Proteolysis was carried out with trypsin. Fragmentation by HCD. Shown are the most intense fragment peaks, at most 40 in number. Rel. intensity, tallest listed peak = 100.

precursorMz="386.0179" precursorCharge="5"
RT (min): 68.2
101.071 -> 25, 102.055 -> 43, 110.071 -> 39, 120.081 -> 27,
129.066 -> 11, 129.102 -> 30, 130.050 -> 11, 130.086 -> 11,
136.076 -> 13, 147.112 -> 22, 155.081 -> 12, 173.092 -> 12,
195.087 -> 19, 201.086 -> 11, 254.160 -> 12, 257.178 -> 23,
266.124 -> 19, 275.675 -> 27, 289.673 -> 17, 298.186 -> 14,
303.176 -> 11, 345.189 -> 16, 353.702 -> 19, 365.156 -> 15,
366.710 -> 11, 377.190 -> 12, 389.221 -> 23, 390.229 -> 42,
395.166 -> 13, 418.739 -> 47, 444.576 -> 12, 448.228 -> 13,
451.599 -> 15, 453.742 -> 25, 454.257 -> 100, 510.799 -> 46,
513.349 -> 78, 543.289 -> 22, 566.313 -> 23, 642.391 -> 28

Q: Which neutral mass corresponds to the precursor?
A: With 1.00728 as the proton mass, (m/z − 1.00728) × 5 = 1925.053 Da.

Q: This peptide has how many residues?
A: Length: 17 residues.

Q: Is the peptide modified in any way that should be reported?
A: No, nothing to report.

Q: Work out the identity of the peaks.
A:
* 147.112 = y1
* 513.349 = y4
* 257.178 = y4^2
* 642.391 = y5
* 390.229 = y6^2
* 418.739 = y7^2
* 454.257 = y8^2
* 303.176 = y8^3
* 510.799 = y9^2
* 289.673 = b5^2
* 353.702 = b6^2
* 389.221 = b7^2
* 453.742 = b8^2
* 129.102 = y1-18
* 130.086 = y1-17
* 566.313 = y10-18^2
* 377.190 = b3-17
* 448.228 = b4-17
* 345.189 = b6-17^2
* 129.066 = int(AG)
* 173.092 = int(AE-28)
* 195.087 = int(GH)
* 201.086 = int(AE)
* 254.160 = int(PR)
* 266.124 = int(HQ)
* 395.166 = int(AGHE)
* 101.071 = imm(Q)
* 102.055 = imm(E)
* 110.071 = imm(H)

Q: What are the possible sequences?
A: KHQALQAEIAGHEPRIK
ID confidence: 99%

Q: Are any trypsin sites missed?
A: Yes, 2: after K1 and R15.

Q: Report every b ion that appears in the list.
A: b5, b6, b7 and b8.